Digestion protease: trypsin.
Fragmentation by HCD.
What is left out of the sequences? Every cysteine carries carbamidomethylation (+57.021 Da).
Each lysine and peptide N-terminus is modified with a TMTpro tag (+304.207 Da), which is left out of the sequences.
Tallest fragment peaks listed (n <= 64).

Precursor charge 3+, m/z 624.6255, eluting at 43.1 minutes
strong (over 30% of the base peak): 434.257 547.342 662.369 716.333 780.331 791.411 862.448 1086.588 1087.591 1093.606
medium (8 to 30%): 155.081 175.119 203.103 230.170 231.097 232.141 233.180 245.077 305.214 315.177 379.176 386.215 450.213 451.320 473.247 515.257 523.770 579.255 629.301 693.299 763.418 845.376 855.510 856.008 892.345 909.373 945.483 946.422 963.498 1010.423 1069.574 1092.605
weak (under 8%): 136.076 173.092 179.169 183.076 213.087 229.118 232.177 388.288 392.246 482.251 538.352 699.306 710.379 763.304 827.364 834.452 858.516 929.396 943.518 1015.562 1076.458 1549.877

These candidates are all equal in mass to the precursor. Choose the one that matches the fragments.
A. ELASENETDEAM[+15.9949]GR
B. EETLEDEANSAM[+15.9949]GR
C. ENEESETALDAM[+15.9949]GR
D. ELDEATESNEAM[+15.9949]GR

ELDEATESNEAM[+15.9949]GR, option D.

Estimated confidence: 99%
Fragment matches: y1 175.12, y2 232.14, y3 379.18, y4 450.21, y5 579.26, y6 693.30, y7 780.33, y8 909.37, y9 1010.42, b1 434.26, b2 547.34, b3 662.37, b4 791.41, b5 862.45, b6 963.50, y3-CH4SO 315.18, y4-CH4SO 386.22, y5-CH4SO 515.26, y6-CH4SO 629.30, y7-CH4SO 716.33, y7-NH3 763.30, y8-CH4SO 845.38, y8-NH3 892.35, y9-CH4SO 946.42, b6-H2O 945.48, a4 763.42, a5 834.45, internal AT-H2O 155.08, internal AT 173.09, internal TE-CO 203.10, internal TE-H2O 213.09, internal LD 229.12, internal TE 231.10, internal DE 245.08, intact tag 305.21